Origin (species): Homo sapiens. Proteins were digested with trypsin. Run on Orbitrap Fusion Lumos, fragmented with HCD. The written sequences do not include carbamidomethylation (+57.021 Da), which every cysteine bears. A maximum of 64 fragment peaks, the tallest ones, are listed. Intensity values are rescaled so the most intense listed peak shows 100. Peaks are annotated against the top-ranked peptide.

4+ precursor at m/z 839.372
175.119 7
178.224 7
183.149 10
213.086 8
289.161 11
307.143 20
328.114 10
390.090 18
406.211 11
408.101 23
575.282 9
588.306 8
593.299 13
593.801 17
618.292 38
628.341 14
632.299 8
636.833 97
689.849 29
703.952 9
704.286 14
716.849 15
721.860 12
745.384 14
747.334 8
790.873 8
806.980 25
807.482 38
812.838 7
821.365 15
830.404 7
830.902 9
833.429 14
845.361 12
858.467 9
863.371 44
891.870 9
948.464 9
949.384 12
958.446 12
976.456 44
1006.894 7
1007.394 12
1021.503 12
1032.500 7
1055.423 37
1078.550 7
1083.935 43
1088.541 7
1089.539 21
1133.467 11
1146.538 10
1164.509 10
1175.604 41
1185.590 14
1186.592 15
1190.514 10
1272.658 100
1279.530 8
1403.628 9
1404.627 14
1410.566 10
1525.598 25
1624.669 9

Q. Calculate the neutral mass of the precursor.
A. Mass (neutral) 3353.459 Da, computed as (m/z − 1.00728) × 4.

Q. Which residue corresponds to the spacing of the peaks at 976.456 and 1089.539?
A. With a residue mass of 113.084, leucine or isoleucine (L/I) matches the gap of 113.083.

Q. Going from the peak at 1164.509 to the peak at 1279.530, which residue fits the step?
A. Gap of 115.021 observed, consistent with residue mass 115.027 for aspartate (D).

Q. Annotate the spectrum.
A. {"307.143": "y2", "328.114": "int. PDD", "406.211": "y3", "575.282": "int. PYGSGI", "618.292": "y5", "703.952": "y18+++", "704.286": "y18+++ iso1", "747.334": "y6", "812.838": "y13++", "845.361": "b8-H2O", "863.371": "b8", "891.870": "y15++", "948.464": "a9", "949.384": "y16++", "958.446": "b9-H2O", "976.456": "b9", "1006.894": "y17++", "1007.394": "y17++ iso1", "1055.423": "y18++", "1083.935": "y19++", "1089.539": "b10", "1133.467": "y20++", "1164.509": "y9", "1279.530": "y10", "1410.566": "y11", "1525.598": "y12", "1624.669": "y13"}

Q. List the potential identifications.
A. QICPYGSGIIVGPDDSAVDMDECKEPDVCK [99%]

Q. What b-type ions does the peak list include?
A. b8, b9 and b10.

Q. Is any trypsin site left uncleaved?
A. 1, on the C-terminal side of K24.

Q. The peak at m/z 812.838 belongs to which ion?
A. m/z: 812.838 | Ion: y13++ | Description: the last 13 residues (VDMDECKEPDVCK), charge 2+

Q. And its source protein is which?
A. Fibrillin-1 (FBN1, P35555), residues 2109 to 2138.